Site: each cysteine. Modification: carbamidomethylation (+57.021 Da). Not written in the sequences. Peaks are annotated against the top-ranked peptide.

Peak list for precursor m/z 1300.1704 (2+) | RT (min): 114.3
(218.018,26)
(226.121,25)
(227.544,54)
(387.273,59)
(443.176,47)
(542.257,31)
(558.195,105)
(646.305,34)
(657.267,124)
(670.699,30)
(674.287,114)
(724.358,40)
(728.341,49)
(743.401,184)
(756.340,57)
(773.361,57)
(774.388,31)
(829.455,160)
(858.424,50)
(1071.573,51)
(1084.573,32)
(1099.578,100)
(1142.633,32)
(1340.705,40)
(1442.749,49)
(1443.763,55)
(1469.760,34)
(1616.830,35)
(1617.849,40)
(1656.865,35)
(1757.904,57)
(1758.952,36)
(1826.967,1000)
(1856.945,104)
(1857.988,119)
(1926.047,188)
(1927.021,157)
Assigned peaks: {"y(3) +VLR": 387.273, "y(7)": 743.401, "y(8) +D": 858.424, "y(11) +GAL": 1099.578, "y(13) +QL": 1340.705, "y(14) +E": 1469.760, "y(15) +F": 1616.830, "y(17) +PL": 1826.967, "y(18) +V": 1926.047, "b(7)": 674.287, "b(8) +V": 773.361, "b(18)": 1856.945, "b(5)-H2O": 443.176, "b(6)-NH3": 558.195, "b(7)-NH3": 657.267, "b(8)-NH3": 756.340}
Possible sequences:
* GCATANVVPLFEQLGALDSGPDVLR (0.90)
Modifications: only the fixed ones | Molecular formula: C113H183N31O37S | Calculated monoisotopic mass: 2598.3112 Da | Precursor mass error: +5.8 ppm | Bond coverage: 9 of 24 | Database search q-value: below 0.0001 | Protein match: Phosphoenolpyruvate carboxylase (ppc, Q1D3N4) | Observed mass: 2598.326 Da | Residues whose order the peaks leave open: G1-V7, P9-L10, Q13-L14, G15-L17, S19-D22, V23-R25

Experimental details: The sample derives from Myxococcus xanthus DK 1622. Experimental condition: strain: DK1622 derivative. For digestion, trypsin was used. Instrument: Q Exactive.